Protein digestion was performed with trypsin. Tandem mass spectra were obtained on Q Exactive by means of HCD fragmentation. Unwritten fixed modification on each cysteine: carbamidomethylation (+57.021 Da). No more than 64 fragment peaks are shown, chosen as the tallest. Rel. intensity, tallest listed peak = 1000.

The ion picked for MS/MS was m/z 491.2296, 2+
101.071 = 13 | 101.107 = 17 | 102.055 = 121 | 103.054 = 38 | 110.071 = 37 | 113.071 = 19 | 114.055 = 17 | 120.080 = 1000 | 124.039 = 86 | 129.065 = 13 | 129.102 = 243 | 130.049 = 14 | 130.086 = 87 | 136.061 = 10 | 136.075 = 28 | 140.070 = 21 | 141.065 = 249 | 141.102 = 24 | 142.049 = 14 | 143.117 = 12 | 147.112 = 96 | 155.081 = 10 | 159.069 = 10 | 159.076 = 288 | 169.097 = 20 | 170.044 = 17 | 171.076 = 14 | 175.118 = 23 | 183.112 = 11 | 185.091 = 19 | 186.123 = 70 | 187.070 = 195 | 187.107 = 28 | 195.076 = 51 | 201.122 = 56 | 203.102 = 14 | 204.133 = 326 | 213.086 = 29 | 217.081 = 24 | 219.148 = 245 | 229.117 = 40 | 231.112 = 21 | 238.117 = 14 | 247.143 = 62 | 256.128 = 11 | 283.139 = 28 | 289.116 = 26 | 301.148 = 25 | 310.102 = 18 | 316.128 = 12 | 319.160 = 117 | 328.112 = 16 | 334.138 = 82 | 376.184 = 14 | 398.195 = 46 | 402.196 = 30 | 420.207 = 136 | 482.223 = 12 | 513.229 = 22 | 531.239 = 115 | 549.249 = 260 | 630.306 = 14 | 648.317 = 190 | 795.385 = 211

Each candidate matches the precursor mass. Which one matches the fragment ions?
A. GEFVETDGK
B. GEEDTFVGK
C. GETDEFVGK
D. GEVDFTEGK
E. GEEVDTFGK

A (GEFVETDGK).

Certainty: 0.99
Fragment assignments:
y1	147.112
y2	204.133
y3	319.160
y4	420.207
y5	549.249
y6	648.317
y7	795.385
y7++	398.195
b2	187.070
b3	334.138
y1-H2O	129.102
y1-NH3	130.086
y2-H2O	186.123
y2-NH3	187.107
y3-H2O	301.148
y4-H2O	402.196
y5-H2O	531.239
y6-H2O	630.306
b3-H2O	316.128
a2	159.076
parent-H2O++	482.223
internal VE-CO	201.122
internal TD	217.081
internal FV-CO	219.148
internal VE	229.117
internal FV	247.143
internal EFV	376.184
Imm-K	101.107
Imm-E	102.055
Imm-F	120.080